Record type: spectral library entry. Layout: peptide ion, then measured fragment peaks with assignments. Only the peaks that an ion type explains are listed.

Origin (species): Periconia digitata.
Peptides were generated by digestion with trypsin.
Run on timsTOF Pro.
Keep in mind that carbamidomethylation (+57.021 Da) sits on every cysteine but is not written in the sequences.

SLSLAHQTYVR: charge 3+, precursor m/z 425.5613
BEGIN PEAKS
333.676 | 16 "y5²⁺"
454.264 | 17 "b5-H2O"
494.265 | 77 "y8²⁺"
520.281 | 24 "y4-H2O"
594.329 | 25 "y10²⁺"
648.337 | 53 "y5-H2O"
666.354 | 612 "y5"
785.414 | 28 "y6-H2O"
803.413 | 630 "y6"
874.449 | 522 "y7"
1056.558 | 75 "y9-H2O"
1074.571 | 1000 "y9"
END PEAKS
Posterior probability: 0.99

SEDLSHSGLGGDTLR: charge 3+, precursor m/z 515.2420
BEGIN PEAKS
332.101 | 20 "b3"
389.243 | 32 "y3"
486.265 | 31 "y4-H2O"
497.755 | 35 "y10-H2O²⁺"
504.270 | 59 "y4"
509.575 | 27 "precursor-NH3³⁺"
550.276 | 30 "y11²⁺"
561.289 | 21 "y5"
606.816 | 100 "y12²⁺"
618.313 | 225 "y6"
719.847 | 18 "y14-H2O²⁺"
728.847 | 85 "y14²⁺"
731.404 | 35 "y7"
771.410 | 21 "y8-NH3"
788.422 | 170 "y8"
875.448 | 149 "y9"
1012.503 | 145 "y10"
1309.646 | 58 "y13-H2O"
1327.648 | 1000 "y13"
END PEAKS
Posterior probability: 0.99